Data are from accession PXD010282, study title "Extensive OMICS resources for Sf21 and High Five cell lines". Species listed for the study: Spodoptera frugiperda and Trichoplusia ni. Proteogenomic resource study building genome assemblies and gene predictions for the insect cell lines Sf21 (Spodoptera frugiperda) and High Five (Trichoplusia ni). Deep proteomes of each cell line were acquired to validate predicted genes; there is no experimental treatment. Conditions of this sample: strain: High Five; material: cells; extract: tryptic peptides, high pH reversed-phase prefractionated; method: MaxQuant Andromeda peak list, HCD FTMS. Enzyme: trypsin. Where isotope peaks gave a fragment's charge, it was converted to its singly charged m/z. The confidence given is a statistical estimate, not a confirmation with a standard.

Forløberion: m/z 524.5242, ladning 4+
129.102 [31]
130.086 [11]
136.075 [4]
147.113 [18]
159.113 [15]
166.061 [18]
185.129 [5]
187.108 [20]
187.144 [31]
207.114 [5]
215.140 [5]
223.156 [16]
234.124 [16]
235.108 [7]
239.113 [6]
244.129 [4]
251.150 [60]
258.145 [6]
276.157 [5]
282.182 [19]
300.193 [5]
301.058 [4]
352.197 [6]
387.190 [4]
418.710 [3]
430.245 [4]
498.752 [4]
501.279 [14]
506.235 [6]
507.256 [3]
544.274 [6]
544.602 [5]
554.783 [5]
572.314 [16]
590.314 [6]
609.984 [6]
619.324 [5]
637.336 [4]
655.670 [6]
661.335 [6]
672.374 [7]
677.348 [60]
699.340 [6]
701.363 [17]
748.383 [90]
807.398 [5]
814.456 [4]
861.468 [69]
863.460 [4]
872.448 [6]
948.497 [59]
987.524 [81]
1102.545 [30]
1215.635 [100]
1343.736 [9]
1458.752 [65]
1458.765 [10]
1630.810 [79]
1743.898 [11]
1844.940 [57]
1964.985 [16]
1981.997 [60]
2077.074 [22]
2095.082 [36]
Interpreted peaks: 147.11 y1 | 276.16 y2 | 987.52 y8 | 1102.55 y9 | 1215.64 y10 | 1343.74 y11 | 672.37 y11^2+ | 1458.75 y12 | 1630.81 y14 | 544.27 y14^3+ | 1743.90 y15 | 872.45 y15^2+ | 1844.94 y16 | 1982.00 y17 | 661.34 y17^3+ | 251.15 b2 | 352.20 b3 | 637.34 b6 | 554.78 b10^2+ | 129.10 y1-18 | 130.09 y1-17 | 258.15 y2-18 | 387.19 y3-17 | 807.40 y14-17^2+ | 1964.99 y17-17 | 619.32 b6-18 | 223.16 a2 | 2095.08 parent | 187.14 int(TL-28) | 215.14 int(TL) | 239.11 int(HT) | 244.13 int(DK)
Proposed sequence: LHTLGDDKLDNRAEIQEK
Confidence: 99%
Mods: none; Observed mass: 2094.068 Da